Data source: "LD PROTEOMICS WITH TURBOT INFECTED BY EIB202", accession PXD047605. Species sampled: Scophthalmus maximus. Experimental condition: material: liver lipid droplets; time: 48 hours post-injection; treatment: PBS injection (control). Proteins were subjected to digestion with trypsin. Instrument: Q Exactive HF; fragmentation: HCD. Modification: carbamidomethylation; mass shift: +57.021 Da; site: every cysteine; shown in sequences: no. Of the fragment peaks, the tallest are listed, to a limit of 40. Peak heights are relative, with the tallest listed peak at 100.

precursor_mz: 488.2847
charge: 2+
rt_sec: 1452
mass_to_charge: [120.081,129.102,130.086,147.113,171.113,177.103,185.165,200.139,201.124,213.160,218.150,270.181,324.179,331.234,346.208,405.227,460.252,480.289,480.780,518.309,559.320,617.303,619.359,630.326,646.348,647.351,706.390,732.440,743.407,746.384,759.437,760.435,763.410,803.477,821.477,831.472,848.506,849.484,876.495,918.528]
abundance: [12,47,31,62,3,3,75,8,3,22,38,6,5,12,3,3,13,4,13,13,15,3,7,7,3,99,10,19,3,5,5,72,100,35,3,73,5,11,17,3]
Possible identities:
1. VLGFVNQAK [0.99]
Formula: C45H74N12O12
Bond coverage: 8 of 8
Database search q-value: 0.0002
Order not shown by the fragments: none
Explained peaks:
* 120.081 = imm. F
* 129.102 = y1-H2O+
* 130.086 = y1-NH3+
* 147.113 = y1+
* 171.113 = internal-LG
* 185.165 = a2+
* 200.139 = y2-H2O+
* 201.124 = y2-NH3+
* 213.160 = b2+
* 218.150 = y2+
* 270.181 = b3+
* 346.208 = y3+
* 460.252 = y4+
* 559.320 = y5+
* 706.390 = y6+
* 746.384 = y7-NH3+
* 763.410 = y7+
* 876.495 = y8+